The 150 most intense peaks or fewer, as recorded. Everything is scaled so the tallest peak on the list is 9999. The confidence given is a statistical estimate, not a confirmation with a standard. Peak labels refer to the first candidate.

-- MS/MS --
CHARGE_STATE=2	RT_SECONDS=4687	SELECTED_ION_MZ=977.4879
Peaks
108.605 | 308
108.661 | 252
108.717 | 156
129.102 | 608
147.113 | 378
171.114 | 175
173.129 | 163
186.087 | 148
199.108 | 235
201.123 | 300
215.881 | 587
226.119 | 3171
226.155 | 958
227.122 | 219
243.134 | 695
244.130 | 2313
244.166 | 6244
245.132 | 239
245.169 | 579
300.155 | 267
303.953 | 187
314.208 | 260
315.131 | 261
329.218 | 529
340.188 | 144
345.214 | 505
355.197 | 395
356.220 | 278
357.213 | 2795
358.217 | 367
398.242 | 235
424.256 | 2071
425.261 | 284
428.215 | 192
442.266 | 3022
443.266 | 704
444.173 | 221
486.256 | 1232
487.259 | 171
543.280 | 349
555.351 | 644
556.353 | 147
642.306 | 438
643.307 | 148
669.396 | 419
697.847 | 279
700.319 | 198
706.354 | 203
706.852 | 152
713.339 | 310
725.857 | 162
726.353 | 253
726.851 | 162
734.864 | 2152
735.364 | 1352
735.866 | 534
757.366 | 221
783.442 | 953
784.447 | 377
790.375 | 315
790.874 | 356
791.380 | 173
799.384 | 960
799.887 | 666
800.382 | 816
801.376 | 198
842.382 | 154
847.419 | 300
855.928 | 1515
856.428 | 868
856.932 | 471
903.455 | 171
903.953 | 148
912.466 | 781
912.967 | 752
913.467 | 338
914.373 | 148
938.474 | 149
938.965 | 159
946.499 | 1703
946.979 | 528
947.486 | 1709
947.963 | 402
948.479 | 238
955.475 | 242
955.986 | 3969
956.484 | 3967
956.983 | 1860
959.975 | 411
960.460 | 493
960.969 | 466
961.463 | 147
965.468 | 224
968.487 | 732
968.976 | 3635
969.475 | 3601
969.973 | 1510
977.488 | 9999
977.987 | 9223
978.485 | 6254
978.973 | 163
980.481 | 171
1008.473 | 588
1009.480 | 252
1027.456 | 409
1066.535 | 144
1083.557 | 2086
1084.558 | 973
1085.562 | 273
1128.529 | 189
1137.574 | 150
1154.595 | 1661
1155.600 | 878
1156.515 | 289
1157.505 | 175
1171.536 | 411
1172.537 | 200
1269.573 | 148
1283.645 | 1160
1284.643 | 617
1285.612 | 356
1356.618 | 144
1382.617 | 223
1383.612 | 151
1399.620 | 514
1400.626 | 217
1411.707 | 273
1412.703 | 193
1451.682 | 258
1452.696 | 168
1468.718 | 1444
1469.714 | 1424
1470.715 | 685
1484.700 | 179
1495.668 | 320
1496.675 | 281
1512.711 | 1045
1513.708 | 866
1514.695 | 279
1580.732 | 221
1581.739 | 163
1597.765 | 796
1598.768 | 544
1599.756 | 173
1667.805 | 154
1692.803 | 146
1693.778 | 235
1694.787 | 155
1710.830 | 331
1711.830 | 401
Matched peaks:
  147.11 y1
  244.17 y2
  345.21 y3
  442.27 y4
  555.35 y5
  669.40 y6
  783.44 y7
  946.50 y8
  1083.56 y9
  1154.60 y10
  1283.65 y11
  1411.71 y12
  706.35 y12++
  1468.72 y13
  734.86 y13++
  1597.77 y14
  799.38 y14++
  855.93 y15++
  912.47 y16++
  244.13 b2
  357.21 b3
  486.26 b4
  543.28 b5
  1008.47 b9
  1171.54 b10
  1399.62 b12
  700.32 b12++
  1512.71 b13
  1710.83 b15
  129.10 y1-H2O
  226.16 y2-H2O
  424.26 y4-H2O
  1066.54 y9-NH3
  1137.57 y10-NH3
  697.85 y12-NH3++
  1451.68 y13-NH3
  725.86 y13-H2O++
  726.35 y13-NH3++
  1580.73 y14-NH3
  790.38 y14-H2O++
  790.87 y14-NH3++
  847.42 y15-NH3++
  903.46 y16-H2O++
  226.12 b2-H2O
  1495.67 b13-NH3
  1692.80 b15-H2O
  1693.78 b15-NH3
  329.22 a3
  980.48 a9
  968.49 p-H2O++
  968.98 p-NH3++
  977.49 p++
  171.11 int. PT-CO
  186.09 int. GQ
  199.11 int. PT
  243.13 int. LE
  300.16 int. LEG
  315.13 int. EGQ
  356.22 int. LLE
  428.22 int. LEGQ
  444.17 int. EGQE
  227.12 b2-H2O isotope
  245.13 b2 isotope
  245.17 y2 isotope
  358.22 b3 isotope
  425.26 y4-H2O isotope
  443.27 y4 isotope
  487.26 b4 isotope
  556.35 y5 isotope
  706.85 y12++ isotope
  726.85 y13-NH3++ isotope
  735.36 y13++ isotope
  735.87 y13++ 2nd isotope
  784.45 y7 isotope
  791.38 y14-NH3++ isotope
  799.89 y14++ isotope
  800.38 y14++ 2nd isotope
  856.43 y15++ isotope
  856.93 y15++ 2nd isotope
  903.95 y16-H2O++ isotope
  912.97 y16++ isotope
  913.47 y16++ 2nd isotope
  969.48 p-NH3++ isotope
  969.97 p-NH3++ 2nd isotope
  977.99 p++ isotope
  978.49 p++ 2nd isotope
  1009.48 b9 isotope
  1084.56 y9 isotope
  1085.56 y9 2nd isotope
  1155.60 y10 isotope
  1172.54 b10 isotope
  1284.64 y11 isotope
  1400.63 b12 isotope
  1412.70 y12 isotope
  1452.70 y13-NH3 isotope
  1469.71 y13 isotope
  1470.72 y13 2nd isotope
  1496.68 b13-NH3 isotope
  1513.71 b13 isotope
  1581.74 y14-NH3 isotope
  1598.77 y14 isotope
  1694.79 b15-NH3 isotope
  1711.83 b15 isotope
Peptide: (carb)-SLLEGQEAHYNNLPTPK
Assignment confidence: good
Mods: carbamylation on the N-terminus | Formula: C85H132N24O29 | Matched intensity: 82% | Backbone bonds with an ion: 16 of 16 | Organism: Mus musculus | Observed mass: 1952.961 Da | Stretches of unproven order: none

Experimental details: Sample origin: Mus musculus. Sample details: genotype: wild type; health: healthy. enzyme=trypsin. Instrument and fragmentation method: Q Exactive HF-X, HCD.